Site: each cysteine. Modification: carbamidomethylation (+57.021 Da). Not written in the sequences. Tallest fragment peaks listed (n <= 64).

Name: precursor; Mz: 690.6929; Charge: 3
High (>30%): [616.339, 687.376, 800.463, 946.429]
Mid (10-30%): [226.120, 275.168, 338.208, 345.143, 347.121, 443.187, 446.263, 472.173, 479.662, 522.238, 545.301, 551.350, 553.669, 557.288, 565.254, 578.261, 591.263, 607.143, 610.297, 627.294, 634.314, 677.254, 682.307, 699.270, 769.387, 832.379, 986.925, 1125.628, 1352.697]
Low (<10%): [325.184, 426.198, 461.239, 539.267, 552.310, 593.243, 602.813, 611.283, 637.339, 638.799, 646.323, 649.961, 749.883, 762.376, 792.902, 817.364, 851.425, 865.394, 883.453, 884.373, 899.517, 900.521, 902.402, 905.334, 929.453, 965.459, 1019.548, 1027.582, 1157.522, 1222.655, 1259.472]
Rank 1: LTDQVM[Oxidation]QNPQVLAALQER, confident, 99%
Monoisotopic mass: 2069.0575 Da
Matched intensity: 38%
Bond coverage: 9 of 17
Organism: Bos taurus
Order taken from the database: L1-V5, M6-Q7, L15-R18
What each peak is:
- 545.301: y(4)
- 616.339: y(5)
- 687.376: y(6)
- 800.463: y(7)
- 899.517: y(8)
- 1027.582: y(9)
- 557.288: b(5)
- 832.379: b(7)
- 946.429: b(8)
- 325.184: int. PQV
- 900.521: y(8)+i

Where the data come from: Sample source (organism): Bos taurus. The study compares the proteome of bovine embryos developed in vivo (recovered from superovulated, inseminated donors) with embryos produced in vitro, to assess the maternal contribution to early development. Pools of 4 grade-1 embryos at five stages (4-6 cell, 8-12 cell, morula, compact morula, blastocyst) were analysed by label-free quantitative nanoLC-MS/MS, with 3-4 pools per origin and stage. The sample: material: pool of 4 embryos; time: 4-6 cell stage. The proteins had been digested by trypsin. The experiment used timsTOF as its mass spectrometer.